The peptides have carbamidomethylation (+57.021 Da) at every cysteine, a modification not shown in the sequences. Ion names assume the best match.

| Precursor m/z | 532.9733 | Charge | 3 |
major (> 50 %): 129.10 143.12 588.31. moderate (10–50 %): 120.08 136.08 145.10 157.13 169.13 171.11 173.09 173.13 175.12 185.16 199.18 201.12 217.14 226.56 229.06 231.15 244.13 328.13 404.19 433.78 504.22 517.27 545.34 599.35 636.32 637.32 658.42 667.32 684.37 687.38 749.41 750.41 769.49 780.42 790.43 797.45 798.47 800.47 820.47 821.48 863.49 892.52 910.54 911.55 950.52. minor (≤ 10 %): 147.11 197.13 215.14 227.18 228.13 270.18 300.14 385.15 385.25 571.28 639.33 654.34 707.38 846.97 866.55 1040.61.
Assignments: 175.12 y1 | 270.18 internal GVL | 404.19 y3 | 517.27 y4 | 571.28 b6 | 588.31 y5 | 684.37 b7 | 687.38 y6 | 780.42 b8-NH3 | 797.45 b8 | 800.47 y7 | 892.52 b9-H2O | 910.54 b9
Call: GKDNGVLLLVAINDR (prob. 99%)
Error: -0.9 ppm
Explained intensity: 26%
Cleavages seen: 8 of 14
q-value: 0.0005
Protein match: Beta-propeller domain-containing protein, methanol dehydrogenase (Ferpe_1857, H9UEG4)
Observed mass: 1595.898 Da

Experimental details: The analysed material came from Fervidobacterium pennivorans DSM 9078. Sample conditions: strain: DSM 9078; genome: CP003260. The protease here was trypsin. Run on Orbitrap Exploris 480.